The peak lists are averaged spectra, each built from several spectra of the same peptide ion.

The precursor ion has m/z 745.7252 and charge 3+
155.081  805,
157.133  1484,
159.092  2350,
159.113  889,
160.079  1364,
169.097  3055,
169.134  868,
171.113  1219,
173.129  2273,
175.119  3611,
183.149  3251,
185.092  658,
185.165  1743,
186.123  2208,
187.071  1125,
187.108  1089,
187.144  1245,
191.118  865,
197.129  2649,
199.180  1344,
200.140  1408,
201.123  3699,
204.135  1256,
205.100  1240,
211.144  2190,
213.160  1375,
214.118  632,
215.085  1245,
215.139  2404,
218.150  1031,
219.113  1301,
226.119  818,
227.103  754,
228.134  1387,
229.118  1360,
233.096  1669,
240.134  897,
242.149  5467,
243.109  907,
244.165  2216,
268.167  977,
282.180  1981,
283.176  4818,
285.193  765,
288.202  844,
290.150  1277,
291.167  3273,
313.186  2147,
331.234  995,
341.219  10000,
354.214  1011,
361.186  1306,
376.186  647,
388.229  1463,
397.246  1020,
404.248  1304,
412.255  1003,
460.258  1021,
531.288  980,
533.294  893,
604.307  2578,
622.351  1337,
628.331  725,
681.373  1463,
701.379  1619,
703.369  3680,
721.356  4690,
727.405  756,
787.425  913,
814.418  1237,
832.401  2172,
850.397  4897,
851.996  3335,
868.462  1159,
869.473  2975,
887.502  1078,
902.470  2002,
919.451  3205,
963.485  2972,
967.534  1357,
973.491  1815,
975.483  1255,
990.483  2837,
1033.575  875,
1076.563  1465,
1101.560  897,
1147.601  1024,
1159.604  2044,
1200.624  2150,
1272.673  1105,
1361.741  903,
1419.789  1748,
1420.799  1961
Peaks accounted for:
204.135: y2 +GK
291.167: y3 +S
404.248: y4 +I
533.294: y5 +E
721.356: y7 +GM
361.186: y7^2
850.397: y8 +E
963.485: y9 +L
1076.563: y10 +L
1147.601: y11 +A
233.096: b2 +MT
975.483: b9
1159.604: b11 +LA
186.123: y2-H2O
187.108: y2-NH3
215.085: b2-H2O
628.331: b12-NH3^2
205.100: a2
Peptide call: MTISVEGKELALLEGMEISGK - very strong, 99%
PTMs: none; Molecular formula: C96H167N23O33S2; Bonds covered: 11 of 20; Protein's organism: Escherichia coli; Stretches of unproven order: M1-T2, I3-E9, G15-M16, G20-K21

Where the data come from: The specimen is from Escherichia coli. How were the ions fragmented? By HCD.